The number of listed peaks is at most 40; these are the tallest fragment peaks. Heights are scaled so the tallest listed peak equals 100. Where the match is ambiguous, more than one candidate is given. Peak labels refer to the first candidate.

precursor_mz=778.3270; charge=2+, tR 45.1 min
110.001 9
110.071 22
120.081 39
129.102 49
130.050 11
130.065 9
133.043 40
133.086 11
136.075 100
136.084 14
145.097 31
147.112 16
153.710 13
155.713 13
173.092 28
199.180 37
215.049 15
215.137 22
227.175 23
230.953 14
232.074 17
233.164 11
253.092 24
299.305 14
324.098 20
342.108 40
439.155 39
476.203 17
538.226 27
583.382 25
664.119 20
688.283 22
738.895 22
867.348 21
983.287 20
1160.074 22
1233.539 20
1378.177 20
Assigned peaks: y2 342.108; b2 253.092; b4 439.155; b5 538.226; b8 867.348; y2-H2O 324.098; imm. H 110.071; imm. C(cam) 133.043; imm. Y 136.075
Candidate: DHADVSNQLYAC(cam)Y
Estimated probability: 80%
Other possibilities: n/a

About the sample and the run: The biological material was derived from Homo sapiens. Protease: trypsin. Fragmentation was carried out by HCD, with Q Exactive as the instrument.